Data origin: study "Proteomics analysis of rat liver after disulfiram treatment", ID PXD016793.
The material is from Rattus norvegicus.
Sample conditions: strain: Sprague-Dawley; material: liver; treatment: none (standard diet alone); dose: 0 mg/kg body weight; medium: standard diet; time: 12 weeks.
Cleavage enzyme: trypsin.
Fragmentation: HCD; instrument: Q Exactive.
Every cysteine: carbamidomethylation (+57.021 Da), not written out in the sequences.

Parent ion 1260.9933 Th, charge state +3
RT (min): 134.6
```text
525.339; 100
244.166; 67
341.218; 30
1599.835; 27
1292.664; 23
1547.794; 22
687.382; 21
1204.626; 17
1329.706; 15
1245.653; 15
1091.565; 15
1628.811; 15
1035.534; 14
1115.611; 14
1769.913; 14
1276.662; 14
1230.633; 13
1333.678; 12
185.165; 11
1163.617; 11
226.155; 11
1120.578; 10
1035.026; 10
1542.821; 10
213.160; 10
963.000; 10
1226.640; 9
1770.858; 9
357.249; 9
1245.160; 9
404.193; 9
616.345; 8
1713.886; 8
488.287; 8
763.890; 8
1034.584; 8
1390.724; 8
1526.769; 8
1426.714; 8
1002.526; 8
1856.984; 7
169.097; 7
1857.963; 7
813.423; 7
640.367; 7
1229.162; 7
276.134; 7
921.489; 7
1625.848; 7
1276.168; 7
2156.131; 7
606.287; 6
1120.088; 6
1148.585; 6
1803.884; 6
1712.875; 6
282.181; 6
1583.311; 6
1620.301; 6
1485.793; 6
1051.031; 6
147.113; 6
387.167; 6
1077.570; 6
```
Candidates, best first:
  LVQFQAPHLEEPHVGLESGIGGGVVDLNTFDPALPK (99%)
Modified residues: none
Error: +1.5 ppm
Explained intensity: 86%
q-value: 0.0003
Taxon: Rattus norvegicus
Interpreted peaks: 525.339 (y5); 244.166 (y2); 341.218 (b3); 1599.835 (y16); 1292.664 (b11); 1547.794 (y30^2); 687.382 (b6); 1329.706 (y12); 1245.653 (y25^2 13C); 1091.565 (b20^2); 1628.811 (b31^2); 1035.534 (b19^2 13C); 1115.611 (y10); 1276.662 (b25^2 13C); 1230.633 (y11); 1333.678 (b26^2); 185.165 (a2); 1163.617 (b10); 226.155 (y2-H2O); 1035.026 (b19^2); 1542.821 (y15); 213.160 (b2); 963.000 (b17^2); 1226.640 (b24^2); 357.249 (y3); 1245.160 (y25^2); 404.193 (internal-QFQ); 616.345 (b5); 488.287 (b4); 763.890 (b13^2); 1034.584 (b9); 1526.769 (b13); 1002.526 (y9); 1856.984 (y19); 169.097 (internal-AP); 813.423 (b14^2); 640.367 (y6); 276.134 (internal-QF); 921.489 (b8); 1625.848 (b14); 1276.168 (b25^2); 2156.131 (y22); 606.287 (internal-PHLEE); 1120.088 (b21^2); 1148.585 (b22^2); 1712.875 (b33^2); 282.181 (internal-PAL); 1583.311 (y31^2); 1620.301 (b31-NH3^2); 1485.793 (y14); 147.113 (y1)